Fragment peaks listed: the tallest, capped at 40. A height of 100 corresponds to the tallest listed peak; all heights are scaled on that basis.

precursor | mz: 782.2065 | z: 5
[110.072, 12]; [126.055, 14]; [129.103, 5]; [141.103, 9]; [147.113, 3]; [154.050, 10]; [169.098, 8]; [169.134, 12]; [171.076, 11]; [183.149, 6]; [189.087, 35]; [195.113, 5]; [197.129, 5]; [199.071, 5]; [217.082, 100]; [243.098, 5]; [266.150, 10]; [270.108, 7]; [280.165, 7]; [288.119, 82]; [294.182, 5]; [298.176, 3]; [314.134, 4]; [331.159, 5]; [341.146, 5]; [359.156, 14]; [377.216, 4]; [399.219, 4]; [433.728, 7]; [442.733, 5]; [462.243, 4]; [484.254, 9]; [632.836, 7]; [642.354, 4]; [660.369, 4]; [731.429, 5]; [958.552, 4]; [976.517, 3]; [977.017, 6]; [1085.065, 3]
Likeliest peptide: SEAAPPAPPVTHSTPVTVSEPLLEKDFLAGVTQELIK with a calcium ion in place of two protons (+37.947 Da); the site is not settled
Match confidence: tentative, 40%
Lower-ranked matches: something unlisted, tentative, 60%
Identified fragments: 217.08 (b2); 288.12 (b3); 189.09 (a2); 359.16 (b4); 169.13 (internal PV-CO); 110.07 (immonium H); 266.15 (internal APP); 141.10 (internal AP-CO); 169.10 (internal AP); 270.11 (b3-H2O); 280.17 (internal PVT-H2O); 977.02 (y17^2+ iso1); 331.16 (a4); 129.10 (y1-H2O); 197.13 (internal PV); 341.15 (b4-H2O); 199.07 (b2-H2O); 731.43 (y6); 294.18 (internal PPV); 195.11 (internal PP); 314.13 (internal SEP); 958.55 (y9); 298.18 (internal PVT); 147.11 (y1); 976.52 (y17^2+)

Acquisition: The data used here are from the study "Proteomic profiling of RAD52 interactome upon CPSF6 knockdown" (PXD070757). The sample material stems from Homo sapiens. Experimental condition: strain: HEK293T; material: cells; treatment: RAD52-FLAG bait; extract: anti-FLAG immunoprecipitation. Digestion enzyme: trypsin. Instrument: Q Exactive; fragmentation: HCD.